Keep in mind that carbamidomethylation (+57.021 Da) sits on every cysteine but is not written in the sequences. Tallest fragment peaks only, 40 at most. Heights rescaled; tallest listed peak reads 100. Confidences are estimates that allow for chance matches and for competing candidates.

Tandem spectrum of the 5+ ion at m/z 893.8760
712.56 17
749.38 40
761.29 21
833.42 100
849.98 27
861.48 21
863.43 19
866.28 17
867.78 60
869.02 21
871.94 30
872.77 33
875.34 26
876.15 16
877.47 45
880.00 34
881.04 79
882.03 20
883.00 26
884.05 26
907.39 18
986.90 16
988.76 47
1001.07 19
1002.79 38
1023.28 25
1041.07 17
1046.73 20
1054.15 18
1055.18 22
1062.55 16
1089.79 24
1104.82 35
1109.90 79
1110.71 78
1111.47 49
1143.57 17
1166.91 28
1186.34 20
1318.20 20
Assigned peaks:
| m/z | ion |
|---|---|
| 872.77 | y8 |
| 881.04 | y16^2 |
| 1143.57 | y21^2 |
Sequence: TGLCYLPEELAALQKLEHLSVSHNHLTTLHGELSSLPSLR isolated at M+1, probability 50%
Measured neutral mass: 4464.344 Da (M+1 peak)

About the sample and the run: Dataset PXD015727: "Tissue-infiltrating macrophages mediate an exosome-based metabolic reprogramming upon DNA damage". The sample under study is from Mus musculus. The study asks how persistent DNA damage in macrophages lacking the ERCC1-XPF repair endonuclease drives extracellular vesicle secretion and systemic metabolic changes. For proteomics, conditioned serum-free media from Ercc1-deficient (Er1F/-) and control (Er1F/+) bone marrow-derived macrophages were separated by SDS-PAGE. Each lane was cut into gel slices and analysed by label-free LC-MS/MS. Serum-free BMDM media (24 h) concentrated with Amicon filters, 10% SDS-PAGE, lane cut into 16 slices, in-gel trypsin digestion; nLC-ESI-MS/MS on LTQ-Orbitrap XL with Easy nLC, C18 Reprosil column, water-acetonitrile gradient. Protein cleavage by trypsin. Fragment m/z values are accurate only to about 0.5.